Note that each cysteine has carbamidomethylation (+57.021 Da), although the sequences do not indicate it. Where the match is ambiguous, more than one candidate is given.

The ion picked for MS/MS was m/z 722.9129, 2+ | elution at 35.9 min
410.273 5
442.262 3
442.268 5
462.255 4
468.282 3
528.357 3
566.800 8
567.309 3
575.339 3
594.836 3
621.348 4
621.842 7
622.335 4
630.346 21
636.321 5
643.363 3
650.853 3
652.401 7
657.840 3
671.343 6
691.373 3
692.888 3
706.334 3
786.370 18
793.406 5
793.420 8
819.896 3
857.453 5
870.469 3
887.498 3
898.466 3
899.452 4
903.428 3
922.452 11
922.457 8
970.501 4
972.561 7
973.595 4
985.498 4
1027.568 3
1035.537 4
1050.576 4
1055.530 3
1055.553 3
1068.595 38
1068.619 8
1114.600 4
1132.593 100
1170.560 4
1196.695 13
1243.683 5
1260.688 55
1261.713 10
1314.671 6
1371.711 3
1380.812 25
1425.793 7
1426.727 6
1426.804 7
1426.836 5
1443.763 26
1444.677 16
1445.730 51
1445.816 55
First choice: ALKPIEAM(+15.99)LDLSK - 0.99
Modified residues: oxidation on M8 | Monoisotopic mass: 1443.8007 Da | Mass error: +7.3 ppm | Explained intensity: 41% | Backbone bonds with an ion: 7 of 12 | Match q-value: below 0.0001 | From protein: Quinolinate synthase (nadA, A0A3M7L5C0) | Species: Chryseobacterium nematophagum
Explained peaks:
410.273: b4
462.255: y4
468.282: int(KPIE)
566.800: y10 2+
575.339: y5
621.842: y11-H2O 2+
622.335: y11-NH3 2+
652.401: b6
671.343: int(PIEAM(+15.99)L)
793.406: y7
870.469: b8
922.457: y8
1035.537: y9
1068.595: y10-CH4SO
1132.593: y10
1196.695: y11-CH4SO
1260.688: y11

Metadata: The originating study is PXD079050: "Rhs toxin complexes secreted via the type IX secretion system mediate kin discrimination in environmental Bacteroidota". Organism of origin: Chryseobacterium nematophagum. Experimental condition: material: culture supernatant (secreted proteins); time: overnight culture; extract: TCA precipitation. The proteins had been digested by trypsin. Data acquired on timsTOF HT.